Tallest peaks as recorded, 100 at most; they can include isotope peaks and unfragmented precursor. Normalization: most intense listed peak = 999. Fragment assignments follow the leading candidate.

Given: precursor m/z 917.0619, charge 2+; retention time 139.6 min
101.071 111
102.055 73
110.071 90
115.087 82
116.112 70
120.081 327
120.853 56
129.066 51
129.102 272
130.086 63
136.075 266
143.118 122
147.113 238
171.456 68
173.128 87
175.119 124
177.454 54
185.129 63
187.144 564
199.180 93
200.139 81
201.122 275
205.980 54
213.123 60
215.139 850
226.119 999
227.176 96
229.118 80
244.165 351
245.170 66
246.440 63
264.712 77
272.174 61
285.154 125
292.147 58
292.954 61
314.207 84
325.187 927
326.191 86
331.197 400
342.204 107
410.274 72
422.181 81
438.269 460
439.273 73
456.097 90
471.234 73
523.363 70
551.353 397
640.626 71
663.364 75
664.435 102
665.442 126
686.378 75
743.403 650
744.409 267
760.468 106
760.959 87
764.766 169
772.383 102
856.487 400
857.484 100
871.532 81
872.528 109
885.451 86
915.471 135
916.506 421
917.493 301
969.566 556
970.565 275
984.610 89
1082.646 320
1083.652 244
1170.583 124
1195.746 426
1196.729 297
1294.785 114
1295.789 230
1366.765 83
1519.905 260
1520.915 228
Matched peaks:
imm Q	101.071
y1-H2O+	129.102
y1-NH3+	130.086
y1+	147.113
a2+	187.144
b2+	215.139
y2+	244.165
y2+ isotope	245.170
b3+	314.207
internal VPQ	325.187
internal VPQ isotope	326.191
y3+	331.197
internal LVPQ	438.269
internal LVPQ isotope	439.273
internal PQVLI	551.353
internal PQVLIL	664.435
y7+	686.378
y8+	743.403
y8+ isotope	744.409
y15++	760.468
y9+	856.487
y9+ isotope	857.484
y10+	969.566
y10+ isotope	970.565
y11+	1082.646
y11+ isotope	1083.652
y12+	1195.746
y13+	1294.785
y15+	1519.905
y15+ isotope	1520.915
Peptide matches:
- TLVPQVLILLGGNALSPK (prob. 0.99)
Modified residues: none
Precursor mass error: -2.3 ppm
Explained intensity: 57%
Protein match: MAD2L1-binding protein (Mad2l1bp, Q9DCX1)
Residues: 147-164
Organism: Mus musculus
Measured neutral mass: 1832.109 Da
Residues whose order the peaks leave open: T1-L2, P4-Q5, G12-L15

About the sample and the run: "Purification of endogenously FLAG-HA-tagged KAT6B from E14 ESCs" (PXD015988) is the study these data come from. The sample material stems from Mus musculus. The sample: strain: E14 embryonic stem cells; material: nuclear extract; genotype: endogenous N-terminal FLAG-HA-tagged Kat6b; treatment: FLAG affinity purification, bait KAT6B; extract: anti-FLAG pull-down eluate, in-gel trypsin digest. Digestion enzyme: trypsin. Instrument: Orbitrap Fusion Lumos, HCD.